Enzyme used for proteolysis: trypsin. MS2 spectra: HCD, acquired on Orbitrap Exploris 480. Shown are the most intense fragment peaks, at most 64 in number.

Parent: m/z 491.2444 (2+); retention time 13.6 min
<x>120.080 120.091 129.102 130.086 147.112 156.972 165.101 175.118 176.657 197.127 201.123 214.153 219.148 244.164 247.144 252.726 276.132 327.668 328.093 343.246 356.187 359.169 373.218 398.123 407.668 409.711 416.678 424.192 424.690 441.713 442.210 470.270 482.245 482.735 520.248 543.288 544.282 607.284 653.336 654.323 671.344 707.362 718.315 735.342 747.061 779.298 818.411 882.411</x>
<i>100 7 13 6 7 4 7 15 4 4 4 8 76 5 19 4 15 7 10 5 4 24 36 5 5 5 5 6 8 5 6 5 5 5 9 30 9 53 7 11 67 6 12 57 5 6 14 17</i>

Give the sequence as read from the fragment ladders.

The precursor ion at m/z 491.2444 carries charge 2+, so its neutral mass is 980.474 Da.

The y-ion series, read from the C-terminus, with a start of 19.018 (water plus a proton):
y1 175.118: +156.100 = R
y3 373.218: +198.100 = a gap, perhaps P + T
y4 520.248: +147.030 = M(+15.99)
y5 607.284: +87.036 = S
y6 735.342: +128.058 = Q
y7 882.411: +147.069 = F
Intact peptide (MH+) less the final y ion: 99.07 = V

Sequence with mass gaps: VFQSM[Oxidation][198.100]R.

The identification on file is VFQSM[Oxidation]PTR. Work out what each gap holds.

198.100 = PT (calculated 198.100)
Total: 980.475 Da calculated, 980.474 Da from the precursor.

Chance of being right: 99%
Assigned peaks: {"y1": 175.118, "y3": 373.218, "y4": 520.248, "y5": 607.284, "y6": 735.342, "y7": 882.411, "y7++": 441.713, "b2": 247.144, "y5-CH4SO": 543.288, "y6-CH4SO": 671.344, "y6-NH3": 718.315, "y6-H2O++": 359.169, "y7-CH4SO": 818.411, "y7-CH4SO++": 409.711, "a2": 219.148, "int(FQ)": 276.132, "F immonium": 120.080}